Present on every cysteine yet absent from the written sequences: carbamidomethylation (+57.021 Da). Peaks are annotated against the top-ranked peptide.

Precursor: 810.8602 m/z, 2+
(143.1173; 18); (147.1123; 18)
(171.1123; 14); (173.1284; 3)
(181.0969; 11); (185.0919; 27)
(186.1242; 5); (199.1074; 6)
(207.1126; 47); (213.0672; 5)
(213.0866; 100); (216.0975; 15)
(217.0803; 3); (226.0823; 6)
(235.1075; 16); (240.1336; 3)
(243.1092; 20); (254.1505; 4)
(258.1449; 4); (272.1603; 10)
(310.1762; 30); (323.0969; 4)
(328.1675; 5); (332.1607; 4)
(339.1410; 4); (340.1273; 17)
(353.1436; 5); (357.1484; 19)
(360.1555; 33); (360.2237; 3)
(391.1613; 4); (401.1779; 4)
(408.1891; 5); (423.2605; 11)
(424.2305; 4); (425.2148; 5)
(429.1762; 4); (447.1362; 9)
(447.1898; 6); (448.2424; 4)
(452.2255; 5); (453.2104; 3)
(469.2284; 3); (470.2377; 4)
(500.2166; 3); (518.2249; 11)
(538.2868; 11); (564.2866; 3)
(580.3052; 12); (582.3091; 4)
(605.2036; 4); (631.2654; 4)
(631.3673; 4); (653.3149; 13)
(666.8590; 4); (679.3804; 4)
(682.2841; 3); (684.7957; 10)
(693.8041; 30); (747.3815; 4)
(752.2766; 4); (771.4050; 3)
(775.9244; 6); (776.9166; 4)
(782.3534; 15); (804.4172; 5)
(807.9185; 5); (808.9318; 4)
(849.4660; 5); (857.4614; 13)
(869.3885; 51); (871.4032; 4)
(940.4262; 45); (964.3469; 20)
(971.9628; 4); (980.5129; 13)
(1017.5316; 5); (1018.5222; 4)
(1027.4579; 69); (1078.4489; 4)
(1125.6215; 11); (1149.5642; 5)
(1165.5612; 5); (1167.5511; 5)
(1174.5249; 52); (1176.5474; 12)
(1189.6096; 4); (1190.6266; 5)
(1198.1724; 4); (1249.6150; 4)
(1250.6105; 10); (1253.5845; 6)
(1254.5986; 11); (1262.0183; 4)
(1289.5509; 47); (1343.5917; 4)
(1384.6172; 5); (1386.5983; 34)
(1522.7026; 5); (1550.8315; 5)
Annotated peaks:
y1: 147.1123
y2: 310.1762
y3: 423.2605
y4: 538.2868
y5: 653.3149
y6: 782.3534
y7: 869.3885
y8: 940.4262
y9: 1027.4579
y10: 1174.5249
y11: 1289.5509
y12: 1386.5983
y12++: 693.8041
b2: 235.1075
b3: 332.1607
b4: 447.1898
y12-H2O++: 684.7957
b4-H2O: 429.1762
a2: 207.1126
int PD-CO: 185.0919
int PD: 213.0866
int SE: 217.0803
int PDF: 360.1555
int SEDD: 447.1362
int PDFSA: 518.2249
ID: AYPDFSASEDDIYK (high)
Modified residues: none
Formula: C73H101N15O27
Calculated mass: 1619.6991 Da
Explained intensity: 59%
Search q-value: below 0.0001
From protein: Arginine--tRNA ligase (argS, Q6MLI2)
Protein positions: 22-35
Species: Bdellovibrio bacteriovorus
Residues whose order the peaks leave open: A1-Y2

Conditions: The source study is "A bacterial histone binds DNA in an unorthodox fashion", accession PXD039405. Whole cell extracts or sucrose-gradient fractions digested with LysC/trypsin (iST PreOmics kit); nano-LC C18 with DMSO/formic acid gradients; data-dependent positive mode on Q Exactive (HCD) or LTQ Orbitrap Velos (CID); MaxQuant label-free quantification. Conditions of this sample: organism: Bdellovibrio bacteriovorus; material: cells; extract: whole cell extract; method: Q Exactive, HCD, 120 min gradient. Digested with trypsin. The experiment used HCD for fragmentation.